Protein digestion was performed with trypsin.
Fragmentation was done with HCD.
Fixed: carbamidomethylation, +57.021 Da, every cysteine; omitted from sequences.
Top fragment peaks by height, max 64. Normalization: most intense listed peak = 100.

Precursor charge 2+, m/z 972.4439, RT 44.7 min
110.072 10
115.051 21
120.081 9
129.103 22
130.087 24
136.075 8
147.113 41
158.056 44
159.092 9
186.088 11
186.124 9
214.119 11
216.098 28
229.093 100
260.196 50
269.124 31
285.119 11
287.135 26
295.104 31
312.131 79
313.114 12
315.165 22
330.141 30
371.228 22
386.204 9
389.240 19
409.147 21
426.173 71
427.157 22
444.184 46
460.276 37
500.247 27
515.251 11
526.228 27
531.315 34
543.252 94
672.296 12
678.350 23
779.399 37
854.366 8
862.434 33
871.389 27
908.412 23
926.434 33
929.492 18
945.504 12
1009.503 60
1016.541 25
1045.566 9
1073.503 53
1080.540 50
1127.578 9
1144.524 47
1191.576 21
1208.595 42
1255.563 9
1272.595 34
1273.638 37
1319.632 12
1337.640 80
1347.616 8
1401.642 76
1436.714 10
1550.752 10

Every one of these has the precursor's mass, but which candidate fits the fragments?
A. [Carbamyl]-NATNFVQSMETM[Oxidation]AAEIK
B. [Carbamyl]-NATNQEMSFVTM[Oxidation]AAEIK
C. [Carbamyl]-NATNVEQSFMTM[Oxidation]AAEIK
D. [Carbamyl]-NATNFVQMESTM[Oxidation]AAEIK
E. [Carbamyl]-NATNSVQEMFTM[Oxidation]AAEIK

Final answer: C, [Carbamyl]-NATNVEQSFMTM[Oxidation]AAEIK. Matching b and y ions: 11 for A, 11 for B, 15 for C, 11 for D and 11 for E.

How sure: 0.85
Marked peaks: 120.081 = F immonium, 129.103 = y1-H2O, 130.087 = y1-NH3, 147.113 = y1, 158.056 = b1, 186.124 = NV-CO internal, 214.119 = NV internal, 216.098 = TN internal, 229.093 = b2, 260.196 = y2, 269.124 = ATN-H2O internal, 287.135 = ATN internal, 312.131 = b3-H2O, 313.114 = b3-NH3, 315.165 = TNV internal, 330.141 = b3, 371.228 = y3-H2O, 386.204 = ATNV internal, 389.240 = y3, 426.173 = b4-H2O, 427.157 = b4-NH3, 444.184 = b4, 460.276 = y4, 526.228 = b5-NH3, 531.315 = y5, 543.252 = b5, 672.296 = b6, 678.350 = y6, 779.399 = y7, 1080.540 = y10-CH4SO, 1208.595 = y11-CH4SO, 1255.563 = y11-NH3, 1272.595 = y11, 1337.640 = y12-CH4SO, 1401.642 = y12, 1436.714 = y13-CH4SO, 1550.752 = y14-CH4SO